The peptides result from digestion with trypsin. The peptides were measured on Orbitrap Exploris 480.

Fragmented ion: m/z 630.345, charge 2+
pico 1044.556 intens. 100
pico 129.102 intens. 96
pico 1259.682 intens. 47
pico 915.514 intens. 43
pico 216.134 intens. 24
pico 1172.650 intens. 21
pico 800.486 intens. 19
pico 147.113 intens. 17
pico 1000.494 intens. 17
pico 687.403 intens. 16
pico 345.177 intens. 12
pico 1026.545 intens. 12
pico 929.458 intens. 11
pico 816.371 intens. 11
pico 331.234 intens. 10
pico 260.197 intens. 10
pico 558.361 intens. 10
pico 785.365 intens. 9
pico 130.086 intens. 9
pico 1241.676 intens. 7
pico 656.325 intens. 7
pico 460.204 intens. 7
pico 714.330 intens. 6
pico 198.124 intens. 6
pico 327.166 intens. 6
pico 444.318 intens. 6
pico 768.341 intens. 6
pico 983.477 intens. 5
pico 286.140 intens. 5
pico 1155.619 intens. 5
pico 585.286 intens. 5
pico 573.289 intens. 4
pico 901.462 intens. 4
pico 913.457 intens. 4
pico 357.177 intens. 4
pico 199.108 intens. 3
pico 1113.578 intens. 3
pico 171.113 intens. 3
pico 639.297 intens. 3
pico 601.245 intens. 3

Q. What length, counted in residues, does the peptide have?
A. Length: 11 residues.

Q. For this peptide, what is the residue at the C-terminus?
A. Lysine, symbol K.

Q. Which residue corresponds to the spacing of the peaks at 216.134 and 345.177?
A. Taking the difference yields 129.043, in agreement with glutamate (E), residue mass 129.043.

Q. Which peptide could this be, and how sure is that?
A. SKEDLENLAIK
Certainty: high
Other candidates: none

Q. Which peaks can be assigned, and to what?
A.
m/z 1044.556: y9
m/z 129.102: y1-H2O
m/z 1259.682: precursor
m/z 915.514: y8
m/z 216.134: b2
m/z 1172.650: y10
m/z 800.486: y7
m/z 147.113: y1
m/z 1000.494: b9
m/z 687.403: y6
m/z 345.177: b3
m/z 1026.545: y9-H2O
m/z 929.458: b8
m/z 816.371: b7
m/z 331.234: y3
m/z 260.197: y2
m/z 558.361: y5
m/z 130.086: y1-NH3
m/z 460.204: b4
m/z 198.124: b2-H2O
m/z 327.166: b3-H2O
m/z 444.318: y4
m/z 1155.619: y10-NH3
m/z 573.289: b5
m/z 901.462: a8
m/z 357.177: int. LEN
m/z 199.108: b2-NH3
m/z 1113.578: b10

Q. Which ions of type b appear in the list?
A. b2, b3, b4, b5, b7, b8, b9 and b10.